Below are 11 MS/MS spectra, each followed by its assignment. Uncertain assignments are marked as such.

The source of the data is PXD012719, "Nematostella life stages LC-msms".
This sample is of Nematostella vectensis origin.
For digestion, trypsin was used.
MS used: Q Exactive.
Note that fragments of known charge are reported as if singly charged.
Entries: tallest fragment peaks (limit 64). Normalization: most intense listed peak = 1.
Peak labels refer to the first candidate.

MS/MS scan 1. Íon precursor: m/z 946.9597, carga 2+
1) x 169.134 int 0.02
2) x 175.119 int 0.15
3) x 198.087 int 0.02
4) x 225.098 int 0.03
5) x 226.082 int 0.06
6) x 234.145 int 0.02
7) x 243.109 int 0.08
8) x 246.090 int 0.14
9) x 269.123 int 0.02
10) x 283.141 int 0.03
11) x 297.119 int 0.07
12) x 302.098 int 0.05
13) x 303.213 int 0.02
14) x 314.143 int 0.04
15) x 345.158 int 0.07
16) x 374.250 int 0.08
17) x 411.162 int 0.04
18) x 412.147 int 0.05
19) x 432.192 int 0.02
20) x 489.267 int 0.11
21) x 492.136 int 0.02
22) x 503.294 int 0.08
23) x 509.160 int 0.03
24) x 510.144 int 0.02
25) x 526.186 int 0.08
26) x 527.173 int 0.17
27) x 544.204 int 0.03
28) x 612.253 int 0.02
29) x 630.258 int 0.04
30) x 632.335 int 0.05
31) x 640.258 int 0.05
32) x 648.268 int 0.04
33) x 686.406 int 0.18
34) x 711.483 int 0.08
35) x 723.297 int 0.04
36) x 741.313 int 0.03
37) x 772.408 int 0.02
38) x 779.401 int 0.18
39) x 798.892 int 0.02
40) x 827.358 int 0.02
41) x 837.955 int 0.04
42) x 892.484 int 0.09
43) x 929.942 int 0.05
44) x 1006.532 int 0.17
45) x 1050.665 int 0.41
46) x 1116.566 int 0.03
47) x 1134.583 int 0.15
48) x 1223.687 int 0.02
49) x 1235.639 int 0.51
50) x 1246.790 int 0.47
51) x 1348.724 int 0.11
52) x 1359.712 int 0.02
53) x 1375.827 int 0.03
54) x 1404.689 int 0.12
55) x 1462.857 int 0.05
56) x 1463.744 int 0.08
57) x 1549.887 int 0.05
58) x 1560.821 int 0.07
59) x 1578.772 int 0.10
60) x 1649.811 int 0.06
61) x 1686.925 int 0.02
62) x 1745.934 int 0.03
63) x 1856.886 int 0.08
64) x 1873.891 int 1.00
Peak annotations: 175.119 = y1 +R, 303.213 = y2 +K, 374.250 = y3 +A, 503.294 = y4 +E, 632.335 = y5 +E, 779.401 = y6 +F, 892.484 = y7 +I, 1006.532 = y8 +N, 1134.583 = y9 +Q, 1235.639 = y10 +T, 1348.724 = y11 +I, 1463.744 = y12 +D, 1578.772 = y13 +D, 1649.811 = y14 +A, 243.109 = b2 +QN, 314.143 = b3 +A, 544.204 = b5 +DD, 1116.566 = y9-H2O, 225.098 = b2-H2O, 226.082 = b2-NH3, 297.119 = b3-NH3, 411.162 = b4-H2O, 412.147 = b4-NH3, 526.186 = b5-H2O, 527.173 = b5-NH3, 640.258 = b6-NH3, 741.313 = b7-NH3, 302.098 = internal-ADD
Ranking:
  QNADDITQNIFEEAKR with an M+1 precursor - near certain
Mods: none | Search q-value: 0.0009 | Protein: NSFL1 cofactor p47 (NEMVEDRAFT_v1g113586, A7SCW2) | Species: Nematostella vectensis

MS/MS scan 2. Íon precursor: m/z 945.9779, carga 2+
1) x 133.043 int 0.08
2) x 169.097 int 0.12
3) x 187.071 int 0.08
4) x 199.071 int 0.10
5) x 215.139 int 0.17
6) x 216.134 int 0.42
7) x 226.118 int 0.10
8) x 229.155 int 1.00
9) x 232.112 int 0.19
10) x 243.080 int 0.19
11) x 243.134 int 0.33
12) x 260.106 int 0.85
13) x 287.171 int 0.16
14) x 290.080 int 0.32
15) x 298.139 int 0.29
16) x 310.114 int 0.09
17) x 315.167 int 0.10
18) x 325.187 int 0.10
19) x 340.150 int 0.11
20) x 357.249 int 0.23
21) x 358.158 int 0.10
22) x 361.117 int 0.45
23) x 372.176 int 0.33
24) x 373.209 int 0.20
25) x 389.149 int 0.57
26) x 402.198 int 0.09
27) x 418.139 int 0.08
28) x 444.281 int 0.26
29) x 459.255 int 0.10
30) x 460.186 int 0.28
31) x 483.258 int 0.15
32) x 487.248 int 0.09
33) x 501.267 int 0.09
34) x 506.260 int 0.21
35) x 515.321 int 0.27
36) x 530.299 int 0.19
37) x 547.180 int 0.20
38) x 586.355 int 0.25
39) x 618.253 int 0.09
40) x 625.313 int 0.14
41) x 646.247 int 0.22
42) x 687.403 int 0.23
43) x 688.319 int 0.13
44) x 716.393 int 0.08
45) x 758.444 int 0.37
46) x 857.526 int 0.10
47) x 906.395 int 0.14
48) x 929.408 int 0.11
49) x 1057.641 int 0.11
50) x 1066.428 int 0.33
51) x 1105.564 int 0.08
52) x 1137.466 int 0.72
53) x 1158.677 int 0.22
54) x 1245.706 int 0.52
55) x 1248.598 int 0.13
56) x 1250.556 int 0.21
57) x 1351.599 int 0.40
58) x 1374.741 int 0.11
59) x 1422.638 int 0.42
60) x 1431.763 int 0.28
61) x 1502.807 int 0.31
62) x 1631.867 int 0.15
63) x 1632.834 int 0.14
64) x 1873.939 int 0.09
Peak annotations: 229.155 = y2 +PL, 357.249 = y3 +K, 444.281 = y4 +S, 515.321 = y5 +A, 586.355 = y6 +A, 687.403 = y7 +T, 758.444 = y8 +A, 1057.641 = y11 +LSV, 1158.677 = y12 +T, 1245.706 = y13 +S, 1374.741 = y14 +E, 1431.763 = y15 +G, 716.393 = y15^2, 1502.807 = y16 +A, 1631.867 = y17 +E, 260.106 = b2 +VC(+57.02), 389.149 = b3 +E, 460.186 = b4 +A, 646.247 = b6 +GE, 929.408 = b9-H2O, 232.112 = a2, 618.253 = a6, 187.071 = internal-GE, 215.139 = internal-TL, 216.134 = internal-SK, 287.171 = internal-ASK, 290.080 = internal-C(+57.02)E, 315.167 = internal-ATAA, 361.117 = internal-C(+57.02)EA, 418.139 = internal-C(+57.02)EAG, 133.043 = imm. C(cam)
Ranking:
  VC(+57.02)EAGESTLSVATAASKPL - near certain
Mods: carbamidomethylation on C2 | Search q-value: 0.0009 | Protein: Perilipin (NEMVEDRAFT_v1g237612, A7SZB9) | Species: Nematostella vectensis

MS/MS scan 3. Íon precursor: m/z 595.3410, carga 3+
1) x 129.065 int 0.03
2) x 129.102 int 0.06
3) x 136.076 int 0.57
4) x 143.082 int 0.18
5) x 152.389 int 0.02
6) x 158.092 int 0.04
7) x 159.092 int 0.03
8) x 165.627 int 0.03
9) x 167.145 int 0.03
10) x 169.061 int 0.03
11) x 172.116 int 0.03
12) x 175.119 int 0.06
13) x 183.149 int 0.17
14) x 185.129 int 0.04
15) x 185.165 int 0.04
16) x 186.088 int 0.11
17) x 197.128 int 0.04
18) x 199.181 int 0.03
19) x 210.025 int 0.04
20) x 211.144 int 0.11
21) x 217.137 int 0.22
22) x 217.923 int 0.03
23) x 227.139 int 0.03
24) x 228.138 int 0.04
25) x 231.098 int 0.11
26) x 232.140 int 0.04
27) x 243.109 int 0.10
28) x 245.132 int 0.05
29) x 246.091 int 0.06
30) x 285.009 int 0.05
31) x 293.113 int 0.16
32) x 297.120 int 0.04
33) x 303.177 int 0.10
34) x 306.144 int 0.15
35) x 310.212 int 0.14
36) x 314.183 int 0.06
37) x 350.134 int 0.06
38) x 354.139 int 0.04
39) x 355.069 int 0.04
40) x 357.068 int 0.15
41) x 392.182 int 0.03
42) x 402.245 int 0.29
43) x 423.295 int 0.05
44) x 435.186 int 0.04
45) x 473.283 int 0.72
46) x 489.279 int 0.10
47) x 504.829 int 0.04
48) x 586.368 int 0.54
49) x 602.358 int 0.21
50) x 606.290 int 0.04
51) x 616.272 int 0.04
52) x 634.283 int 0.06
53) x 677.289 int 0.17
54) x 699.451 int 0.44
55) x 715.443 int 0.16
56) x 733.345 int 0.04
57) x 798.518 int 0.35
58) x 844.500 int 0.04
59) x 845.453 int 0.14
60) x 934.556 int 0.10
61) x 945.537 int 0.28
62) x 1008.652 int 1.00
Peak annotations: 175.119 = y1 +R, 232.140 = y2 +G, 303.177 = y3 +A, 402.245 = y4 +V, 473.283 = y5 +A, 586.368 = y6 +I, 699.451 = y7 +I, 798.518 = y8 +V, 1008.652 = y10 +PI, 504.829 = y10^2, 143.082 = b1 +(+43.01)-V, 306.144 = b2 +Y, 435.186 = b3 +E, 677.289 = b6 +GQG, 158.092 = y1-NH3, 129.065 = internal-AG, 183.149 = internal-PI-CO, 185.129 = internal-IA, 186.088 = internal-GQ, 197.128 = internal-VP, 211.144 = internal-PI, 243.109 = internal-GQG, 293.113 = internal-YE, 310.212 = internal-VPI, 350.134 = internal-YEG, 423.295 = internal-PIVI, 136.076 = imm. Y
Ranking:
  (+43.01)-VYEGQGVPIVIIAVAGR - very likely
Mods: carbamylation on the N-terminus | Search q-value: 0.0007 | Protein: PurE domain-containing protein (NEMVEDRAFT_v1g142804, A7T273) | Species: Nematostella vectensis

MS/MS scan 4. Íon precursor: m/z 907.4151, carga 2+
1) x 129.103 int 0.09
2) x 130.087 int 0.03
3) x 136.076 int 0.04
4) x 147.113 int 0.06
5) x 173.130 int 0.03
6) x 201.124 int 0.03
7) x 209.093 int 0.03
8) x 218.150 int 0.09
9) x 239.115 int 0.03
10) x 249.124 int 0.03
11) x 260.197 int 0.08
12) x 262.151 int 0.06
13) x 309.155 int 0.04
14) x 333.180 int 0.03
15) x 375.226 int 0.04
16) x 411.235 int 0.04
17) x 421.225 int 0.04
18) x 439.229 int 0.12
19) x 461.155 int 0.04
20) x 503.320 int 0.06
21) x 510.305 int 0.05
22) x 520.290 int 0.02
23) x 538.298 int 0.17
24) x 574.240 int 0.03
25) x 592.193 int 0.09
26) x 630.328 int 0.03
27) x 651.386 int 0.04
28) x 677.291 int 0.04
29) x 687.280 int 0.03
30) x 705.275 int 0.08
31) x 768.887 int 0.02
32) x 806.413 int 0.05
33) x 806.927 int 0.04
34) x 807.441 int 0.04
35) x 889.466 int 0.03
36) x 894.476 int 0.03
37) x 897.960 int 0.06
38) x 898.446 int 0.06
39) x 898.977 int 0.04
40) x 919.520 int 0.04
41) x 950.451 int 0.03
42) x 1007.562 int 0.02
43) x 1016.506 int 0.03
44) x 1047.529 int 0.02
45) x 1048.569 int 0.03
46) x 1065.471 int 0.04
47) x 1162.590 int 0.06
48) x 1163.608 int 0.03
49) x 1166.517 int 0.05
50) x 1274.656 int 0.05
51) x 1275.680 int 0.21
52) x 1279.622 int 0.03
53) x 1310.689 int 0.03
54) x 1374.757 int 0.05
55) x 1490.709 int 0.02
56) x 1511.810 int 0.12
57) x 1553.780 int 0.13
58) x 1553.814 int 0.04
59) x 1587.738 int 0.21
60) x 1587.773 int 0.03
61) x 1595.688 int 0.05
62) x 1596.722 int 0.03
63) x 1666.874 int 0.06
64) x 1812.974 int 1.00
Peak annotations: 262.151 = y2 +SR, 950.451 = y8, 1065.471 = y9 +D, 1166.517 = y10 +T, 1279.622 = y11 +L, 1490.709 = y13 +PN, 1587.738 = y14 +P, 209.093 = b2-H2O, 630.328 = b6-H2O
Ranking:
  EPPPNLTDC(+57.02)ISNVDSR - likely

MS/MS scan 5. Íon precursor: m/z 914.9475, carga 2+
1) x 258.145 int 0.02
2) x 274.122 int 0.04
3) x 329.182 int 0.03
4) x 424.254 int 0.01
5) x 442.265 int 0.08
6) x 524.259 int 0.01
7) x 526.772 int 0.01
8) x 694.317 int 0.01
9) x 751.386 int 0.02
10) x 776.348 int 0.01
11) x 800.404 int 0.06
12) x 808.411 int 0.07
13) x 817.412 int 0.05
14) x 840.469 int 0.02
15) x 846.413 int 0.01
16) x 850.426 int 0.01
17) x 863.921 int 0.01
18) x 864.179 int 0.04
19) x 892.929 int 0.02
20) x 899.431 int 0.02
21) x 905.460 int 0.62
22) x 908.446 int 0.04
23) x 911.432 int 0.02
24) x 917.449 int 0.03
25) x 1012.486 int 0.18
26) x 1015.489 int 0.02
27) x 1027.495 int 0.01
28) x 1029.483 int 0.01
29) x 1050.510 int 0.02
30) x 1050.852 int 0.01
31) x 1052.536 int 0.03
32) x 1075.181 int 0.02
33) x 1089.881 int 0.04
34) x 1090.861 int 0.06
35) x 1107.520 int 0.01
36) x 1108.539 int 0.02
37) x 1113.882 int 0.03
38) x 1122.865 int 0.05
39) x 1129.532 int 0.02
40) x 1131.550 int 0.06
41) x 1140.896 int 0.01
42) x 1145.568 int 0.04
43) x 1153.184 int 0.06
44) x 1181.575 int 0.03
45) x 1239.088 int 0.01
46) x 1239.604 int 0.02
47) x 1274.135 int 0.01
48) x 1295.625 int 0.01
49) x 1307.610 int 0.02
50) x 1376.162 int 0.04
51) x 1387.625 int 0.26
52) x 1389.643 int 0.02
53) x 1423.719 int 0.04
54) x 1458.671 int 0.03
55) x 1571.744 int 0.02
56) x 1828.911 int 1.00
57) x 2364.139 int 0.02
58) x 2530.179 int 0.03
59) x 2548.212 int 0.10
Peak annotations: 800.404 = y5, 1012.486 = y7 +PD, 1387.625 = y10 +PYD, 694.317 = y10^2, 1458.671 = y11 +A, 1571.744 = y12 +L, 258.145 = b2 +KE, 442.265 = b4 +LA, 817.412 = b7 +PYD, 1029.483 = b9 +PD, 424.254 = b4-H2O
Ranking:
  KELAPYDPDWYYIR - likely

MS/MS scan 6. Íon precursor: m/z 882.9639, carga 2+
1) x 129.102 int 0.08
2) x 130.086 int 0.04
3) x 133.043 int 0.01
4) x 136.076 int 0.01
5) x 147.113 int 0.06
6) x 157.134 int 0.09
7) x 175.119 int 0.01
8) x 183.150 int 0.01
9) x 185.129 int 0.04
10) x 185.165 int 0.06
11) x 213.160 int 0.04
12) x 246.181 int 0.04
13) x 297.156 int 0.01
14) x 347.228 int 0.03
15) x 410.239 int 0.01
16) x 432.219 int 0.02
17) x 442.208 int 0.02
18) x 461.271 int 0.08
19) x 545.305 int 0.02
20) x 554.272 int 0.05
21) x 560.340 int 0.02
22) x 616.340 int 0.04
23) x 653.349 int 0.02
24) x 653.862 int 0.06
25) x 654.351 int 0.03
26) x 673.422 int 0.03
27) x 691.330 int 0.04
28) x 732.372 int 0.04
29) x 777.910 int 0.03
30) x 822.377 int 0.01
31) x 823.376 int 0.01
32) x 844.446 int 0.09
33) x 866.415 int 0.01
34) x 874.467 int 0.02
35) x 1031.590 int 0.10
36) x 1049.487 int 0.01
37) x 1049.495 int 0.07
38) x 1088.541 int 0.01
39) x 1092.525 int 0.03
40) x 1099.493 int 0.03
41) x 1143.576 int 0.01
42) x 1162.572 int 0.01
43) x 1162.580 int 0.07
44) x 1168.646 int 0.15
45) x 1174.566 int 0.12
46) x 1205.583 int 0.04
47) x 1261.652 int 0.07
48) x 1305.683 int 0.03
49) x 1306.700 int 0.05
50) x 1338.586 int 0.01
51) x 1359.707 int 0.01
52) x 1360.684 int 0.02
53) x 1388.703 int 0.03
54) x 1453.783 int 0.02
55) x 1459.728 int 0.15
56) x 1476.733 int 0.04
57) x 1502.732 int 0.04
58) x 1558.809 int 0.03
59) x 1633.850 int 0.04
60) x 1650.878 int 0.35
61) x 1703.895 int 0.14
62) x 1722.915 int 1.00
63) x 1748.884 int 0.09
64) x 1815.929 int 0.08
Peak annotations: 147.113 = y1 +K, 246.181 = y2 +V, 347.228 = y3 +T, 461.271 = y4 +N, 560.340 = y5 +V, 673.422 = y6 +L, 1031.590 = y9 +MQV, 1168.646 = y10 +H, 1650.878 = y14, 1205.583 = b10, 129.102 = y1-H2O, 130.086 = y1-NH3, 1633.850 = y14-NH3, 442.208 = b4-H2O, 1502.732 = b13-NH3
Ranking:
  (+43.01)-APTFHHMQVLVNTVK - very likely
Mods: carbamylation on the N-terminus | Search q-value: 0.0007 | Protein: Vitellogenin (NEMVEDRAFT_v1g205229, A7S177) | Species: Nematostella vectensis

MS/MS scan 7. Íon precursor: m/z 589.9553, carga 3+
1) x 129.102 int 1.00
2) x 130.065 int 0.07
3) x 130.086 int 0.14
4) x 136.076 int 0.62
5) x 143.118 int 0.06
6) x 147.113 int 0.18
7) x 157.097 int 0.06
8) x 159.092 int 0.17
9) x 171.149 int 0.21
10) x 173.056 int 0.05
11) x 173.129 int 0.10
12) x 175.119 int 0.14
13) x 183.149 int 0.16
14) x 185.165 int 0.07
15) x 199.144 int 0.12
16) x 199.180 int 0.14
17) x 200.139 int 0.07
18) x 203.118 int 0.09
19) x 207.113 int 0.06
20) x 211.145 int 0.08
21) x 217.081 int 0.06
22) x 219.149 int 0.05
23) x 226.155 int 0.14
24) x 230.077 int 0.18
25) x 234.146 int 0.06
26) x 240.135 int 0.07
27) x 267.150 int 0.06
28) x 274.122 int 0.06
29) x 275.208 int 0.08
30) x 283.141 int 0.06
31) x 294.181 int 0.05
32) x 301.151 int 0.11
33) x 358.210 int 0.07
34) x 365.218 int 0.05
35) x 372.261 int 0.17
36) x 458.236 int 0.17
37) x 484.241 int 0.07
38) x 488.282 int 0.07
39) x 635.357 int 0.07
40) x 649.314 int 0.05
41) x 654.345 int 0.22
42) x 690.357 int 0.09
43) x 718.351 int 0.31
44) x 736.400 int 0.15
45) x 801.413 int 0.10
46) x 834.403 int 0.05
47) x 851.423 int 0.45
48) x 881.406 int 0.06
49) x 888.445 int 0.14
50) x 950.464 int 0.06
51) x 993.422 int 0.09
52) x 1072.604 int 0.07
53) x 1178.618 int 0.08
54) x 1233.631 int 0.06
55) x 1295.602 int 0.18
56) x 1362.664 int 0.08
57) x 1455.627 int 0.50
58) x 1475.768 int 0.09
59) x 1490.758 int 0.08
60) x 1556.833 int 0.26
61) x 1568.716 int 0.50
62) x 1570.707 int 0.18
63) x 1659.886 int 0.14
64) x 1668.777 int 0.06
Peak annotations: 175.119 = y1 +R, 1295.602 = y10, 1455.627 = y11 +C(+57.02), 1568.716 = y12 +L, 834.403 = y13^2 +V, 199.144 = b2 +VV, 171.149 = a2
Ranking:
  VVLC(+57.02)DFAEEFPRER with an M+1 precursor - long shot
  VVIC(+57.02)DFAEEFPRER with an M+1 precursor - long shot

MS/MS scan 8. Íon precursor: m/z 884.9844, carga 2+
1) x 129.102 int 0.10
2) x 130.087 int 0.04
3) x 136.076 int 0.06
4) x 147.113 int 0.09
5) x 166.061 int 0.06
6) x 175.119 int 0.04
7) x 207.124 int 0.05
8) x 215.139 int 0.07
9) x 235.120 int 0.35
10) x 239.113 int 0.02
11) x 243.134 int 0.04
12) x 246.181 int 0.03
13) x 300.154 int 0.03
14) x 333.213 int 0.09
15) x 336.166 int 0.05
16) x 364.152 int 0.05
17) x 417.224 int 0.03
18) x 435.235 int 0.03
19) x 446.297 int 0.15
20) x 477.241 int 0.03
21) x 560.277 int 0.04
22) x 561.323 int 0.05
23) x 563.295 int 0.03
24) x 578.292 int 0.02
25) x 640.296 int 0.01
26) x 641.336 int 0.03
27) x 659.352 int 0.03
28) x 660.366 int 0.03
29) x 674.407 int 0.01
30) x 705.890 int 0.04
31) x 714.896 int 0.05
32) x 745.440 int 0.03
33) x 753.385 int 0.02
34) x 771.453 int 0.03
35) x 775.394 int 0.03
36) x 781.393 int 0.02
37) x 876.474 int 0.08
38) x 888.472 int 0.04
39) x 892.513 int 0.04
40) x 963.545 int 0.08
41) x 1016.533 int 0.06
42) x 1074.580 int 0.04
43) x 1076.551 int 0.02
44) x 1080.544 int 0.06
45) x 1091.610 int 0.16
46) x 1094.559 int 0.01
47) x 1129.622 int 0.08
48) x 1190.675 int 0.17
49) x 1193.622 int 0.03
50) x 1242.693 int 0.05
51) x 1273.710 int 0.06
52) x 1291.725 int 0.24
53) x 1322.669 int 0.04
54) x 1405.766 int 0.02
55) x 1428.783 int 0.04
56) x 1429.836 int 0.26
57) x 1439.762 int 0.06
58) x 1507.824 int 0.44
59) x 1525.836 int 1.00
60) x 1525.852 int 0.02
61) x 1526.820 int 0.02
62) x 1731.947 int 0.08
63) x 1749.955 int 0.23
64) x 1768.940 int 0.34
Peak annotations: 147.113 = y1 +K, 246.181 = y2 +V, 333.213 = y3 +S, 446.297 = y4 +I, 561.323 = y5 +D, 674.407 = y6 +L, 745.440 = y7 +A, 892.513 = y8 +F, 963.545 = y9 +A, 1091.610 = y10 +Q, 1190.675 = y11 +V, 1291.725 = y12 +T, 1428.783 = y13 +H, 714.896 = y13^2, 1525.836 = y14 +P, 243.134 = b2 +EI, 477.241 = b4 +PH, 578.292 = b5 +T, 1094.559 = b10, 1322.669 = b12 +LD, 129.102 = y1-H2O, 130.087 = y1-NH3, 1074.580 = y10-NH3, 1273.710 = y12-H2O, 705.890 = y13-H2O^2, 1507.824 = y14-H2O, 560.277 = b5-H2O, 659.352 = b6-H2O, 1076.551 = b10-H2O, 753.385 = b14-NH3^2, 215.139 = a2, 207.124 = internal-PH-CO, 235.120 = internal-PH, 239.113 = internal-HT, 300.154 = internal-ALD, 336.166 = internal-PHT, 435.235 = internal-PHTV, 563.295 = internal-PHTVQ
Ranking:
  EIPHTVQAFALDISVK with an M+1 precursor - near certain
Mods: none | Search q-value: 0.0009 | Protein: NADH dehydrogenase [ubiquinone] 1 alpha subcomplex subunit 6 (NEMVEDRAFT_v1g193830, A7SUW1) | Species: Nematostella vectensis

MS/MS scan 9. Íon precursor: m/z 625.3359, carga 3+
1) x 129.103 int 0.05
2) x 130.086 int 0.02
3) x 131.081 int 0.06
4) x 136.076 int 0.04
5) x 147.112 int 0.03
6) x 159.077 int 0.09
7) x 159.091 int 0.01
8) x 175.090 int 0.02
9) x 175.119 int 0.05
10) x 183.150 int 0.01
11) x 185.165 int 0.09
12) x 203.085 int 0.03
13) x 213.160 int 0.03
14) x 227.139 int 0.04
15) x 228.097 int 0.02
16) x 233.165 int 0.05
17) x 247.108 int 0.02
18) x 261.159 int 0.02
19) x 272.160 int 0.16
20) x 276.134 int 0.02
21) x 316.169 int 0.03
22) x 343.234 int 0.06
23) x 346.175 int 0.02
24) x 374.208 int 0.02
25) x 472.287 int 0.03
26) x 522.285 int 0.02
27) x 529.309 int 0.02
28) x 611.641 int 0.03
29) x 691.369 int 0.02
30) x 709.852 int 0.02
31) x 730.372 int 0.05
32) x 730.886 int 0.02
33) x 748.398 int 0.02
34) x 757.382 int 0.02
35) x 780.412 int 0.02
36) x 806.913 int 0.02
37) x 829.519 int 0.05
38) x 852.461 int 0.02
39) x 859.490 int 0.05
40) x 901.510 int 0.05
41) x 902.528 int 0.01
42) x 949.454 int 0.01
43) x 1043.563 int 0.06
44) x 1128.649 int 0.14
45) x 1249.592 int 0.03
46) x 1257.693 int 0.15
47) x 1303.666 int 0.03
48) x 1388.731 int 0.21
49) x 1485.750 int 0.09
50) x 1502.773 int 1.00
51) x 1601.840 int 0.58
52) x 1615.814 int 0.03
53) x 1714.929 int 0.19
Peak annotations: 175.119 = y1 +R, 691.369 = y7, 901.510 = y9 +PI, 529.309 = y10^2 +R, 1128.649 = y11 +A, 1257.693 = y12 +E, 1388.731 = y13 +M, 1502.773 = y14 +N, 1601.840 = y15 +V, 1714.929 = y16 +L, 159.077 = b2 +SA, 272.160 = b3 +L, 1485.750 = y14-NH3, 131.081 = a2, 185.165 = internal-LV-CO, 213.160 = internal-LV
Ranking:
  SALVNMEARPISGSALTR with an M+1 precursor - near certain
Mods: none | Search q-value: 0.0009 | Protein: Nicalin (NEMVEDRAFT_v1g191831, A7SNU3) | Species: Nematostella vectensis

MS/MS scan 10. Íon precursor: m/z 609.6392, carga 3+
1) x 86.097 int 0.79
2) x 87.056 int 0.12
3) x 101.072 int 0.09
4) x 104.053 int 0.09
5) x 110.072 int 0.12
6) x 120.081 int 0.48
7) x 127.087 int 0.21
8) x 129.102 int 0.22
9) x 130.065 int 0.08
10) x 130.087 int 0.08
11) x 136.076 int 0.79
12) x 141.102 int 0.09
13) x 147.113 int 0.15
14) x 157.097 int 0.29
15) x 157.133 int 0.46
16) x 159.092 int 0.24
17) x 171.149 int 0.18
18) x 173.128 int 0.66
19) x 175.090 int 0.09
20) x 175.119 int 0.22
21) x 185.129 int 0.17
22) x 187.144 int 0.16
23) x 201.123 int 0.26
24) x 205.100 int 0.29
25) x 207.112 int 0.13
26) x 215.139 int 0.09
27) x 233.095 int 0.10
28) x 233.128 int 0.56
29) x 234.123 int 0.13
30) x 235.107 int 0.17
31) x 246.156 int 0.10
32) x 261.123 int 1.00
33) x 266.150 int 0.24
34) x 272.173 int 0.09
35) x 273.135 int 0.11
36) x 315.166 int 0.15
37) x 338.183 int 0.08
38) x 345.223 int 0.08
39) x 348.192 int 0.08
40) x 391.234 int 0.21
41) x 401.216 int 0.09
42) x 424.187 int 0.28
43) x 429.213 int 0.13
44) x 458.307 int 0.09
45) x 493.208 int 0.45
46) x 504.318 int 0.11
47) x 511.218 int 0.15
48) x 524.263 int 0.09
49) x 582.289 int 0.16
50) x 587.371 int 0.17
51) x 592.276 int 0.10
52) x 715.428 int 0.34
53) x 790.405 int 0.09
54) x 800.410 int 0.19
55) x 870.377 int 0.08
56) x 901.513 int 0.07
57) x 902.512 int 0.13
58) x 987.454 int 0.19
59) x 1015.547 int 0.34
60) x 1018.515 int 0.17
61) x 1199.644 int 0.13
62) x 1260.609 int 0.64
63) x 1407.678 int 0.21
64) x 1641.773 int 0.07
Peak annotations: 147.113 = y1 +K, 391.234 = y3 +PF, 504.318 = y4 +L, 1260.609 = y11, 1407.678 = y12 +F, 1641.773 = y14 +YA, 185.129 = b2 +AL, 348.192 = b3 +Y, 129.102 = y1-H2O, 130.087 = y1-NH3, 401.216 = b4-H2O, 157.133 = a2, 86.097 = imm. L/I, 120.081 = imm. F, 136.076 = imm. Y
Ranking:
  ALYAFPGKDDEDLPFK with an M+1 precursor - near certain
Mods: none | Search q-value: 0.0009 | Protein: Crk-like protein (NEMVEDRAFT_v1g233027, A7SCW1) | Species: Nematostella vectensis

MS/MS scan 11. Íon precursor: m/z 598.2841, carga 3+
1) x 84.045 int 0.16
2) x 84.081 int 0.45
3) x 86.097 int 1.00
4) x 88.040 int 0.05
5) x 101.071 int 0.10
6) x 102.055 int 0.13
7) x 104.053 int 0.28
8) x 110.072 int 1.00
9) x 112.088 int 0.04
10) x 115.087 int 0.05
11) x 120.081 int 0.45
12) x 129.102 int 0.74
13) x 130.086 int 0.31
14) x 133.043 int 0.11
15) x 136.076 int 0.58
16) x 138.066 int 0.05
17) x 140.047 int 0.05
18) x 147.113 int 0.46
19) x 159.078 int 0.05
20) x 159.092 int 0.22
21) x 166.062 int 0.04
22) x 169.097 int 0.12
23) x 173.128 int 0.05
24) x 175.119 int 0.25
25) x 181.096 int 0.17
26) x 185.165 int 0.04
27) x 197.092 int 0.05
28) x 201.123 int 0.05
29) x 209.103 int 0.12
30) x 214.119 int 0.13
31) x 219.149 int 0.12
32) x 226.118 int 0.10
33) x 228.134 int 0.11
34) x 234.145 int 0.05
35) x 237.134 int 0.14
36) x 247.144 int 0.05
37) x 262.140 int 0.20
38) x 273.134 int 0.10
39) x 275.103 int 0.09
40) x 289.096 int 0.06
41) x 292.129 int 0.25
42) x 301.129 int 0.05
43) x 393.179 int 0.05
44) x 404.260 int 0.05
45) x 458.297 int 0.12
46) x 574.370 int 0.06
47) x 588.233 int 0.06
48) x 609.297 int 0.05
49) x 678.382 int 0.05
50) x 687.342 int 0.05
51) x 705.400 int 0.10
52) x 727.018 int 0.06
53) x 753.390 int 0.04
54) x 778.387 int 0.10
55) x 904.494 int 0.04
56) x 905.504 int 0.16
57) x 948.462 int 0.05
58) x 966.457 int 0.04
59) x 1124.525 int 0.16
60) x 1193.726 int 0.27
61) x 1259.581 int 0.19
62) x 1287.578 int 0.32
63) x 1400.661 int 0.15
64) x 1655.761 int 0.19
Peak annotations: 147.113 = y1 +K, 262.140 = y2 +D, 393.179 = y3 +M, 197.092 = y3^2, 1655.761 = y14, 301.129 = b2 +HY, 1124.525 = b10, 1287.578 = b11 +Y, 1400.661 = b12 +I, 129.102 = y1-H2O, 130.086 = y1-NH3, 273.134 = a2, 1259.581 = a11, 214.119 = internal-GGV, 84.045 = imm. E-H2O, 84.081 = imm. K-NH3, 86.097 = imm. L/I, 88.040 = imm. D, 102.055 = imm. E, 104.053 = imm. M, 110.072 = imm. H, 112.088 = imm. R-NH3, 136.076 = imm. Y
Ranking:
  HYN(-17.03)GGVLRDEYIMDK - toss-up